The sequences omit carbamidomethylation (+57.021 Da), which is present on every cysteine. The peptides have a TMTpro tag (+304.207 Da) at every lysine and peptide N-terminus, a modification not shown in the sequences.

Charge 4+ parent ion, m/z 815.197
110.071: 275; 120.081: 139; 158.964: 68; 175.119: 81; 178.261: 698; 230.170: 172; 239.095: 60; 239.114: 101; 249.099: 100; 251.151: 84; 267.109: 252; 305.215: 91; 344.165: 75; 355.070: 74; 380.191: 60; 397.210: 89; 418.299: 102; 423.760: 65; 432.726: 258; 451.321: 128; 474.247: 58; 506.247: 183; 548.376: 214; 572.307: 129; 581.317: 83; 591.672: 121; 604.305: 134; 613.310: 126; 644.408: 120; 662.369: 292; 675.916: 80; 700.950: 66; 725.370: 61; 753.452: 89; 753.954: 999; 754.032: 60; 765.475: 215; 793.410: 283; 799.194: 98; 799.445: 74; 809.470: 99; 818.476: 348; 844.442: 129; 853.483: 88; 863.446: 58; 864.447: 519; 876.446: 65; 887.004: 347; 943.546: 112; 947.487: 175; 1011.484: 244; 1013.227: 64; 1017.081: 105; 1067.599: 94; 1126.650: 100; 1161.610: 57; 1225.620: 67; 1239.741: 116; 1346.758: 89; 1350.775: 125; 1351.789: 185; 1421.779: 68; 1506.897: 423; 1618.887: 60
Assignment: IEDMAM[Oxidation]LTFLHEPAVLYNLKER 99%
Modifications: oxidation on M6 | Elemental formula: C135[13C]14H239N31[15N]4O41S2 | Precursor neutral mass: 3256.759 Da
Labelled peaks: immonium H = 110.071, immonium F = 120.081, y1 = 175.119, internal HE-CO = 239.114, internal HE-H2O = 249.099, internal LH = 251.151, internal HE = 267.109, whole tag = 305.215, internal LHE = 380.191, internal EPAV = 397.210, b1 = 418.299, y12 3+ = 591.672, b3 = 662.369, y10 2+ = 753.954, b4 = 793.410, prec-CH4SO 4+ = 799.194, prec-CH4SO 4+ iso1 = 799.445, y11-H2O 2+ = 809.470, y11 2+ = 818.476, b5 = 864.447, b12 2+ = 876.446, y12 2+ = 887.004, y13 2+ = 943.546, y21 3+ = 947.487, b6 = 1011.484, y14 2+ = 1017.081, y15 2+ = 1067.599, y6 = 1126.650, b8-CH4SO = 1161.610, b8 = 1225.620, y7 = 1239.741, y10 = 1506.897

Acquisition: The sample analysed here came from Mus musculus. Conditions of this sample: material: heart. The protease used was trypsin. Instrument and fragmentation method: Orbitrap Fusion Lumos, HCD.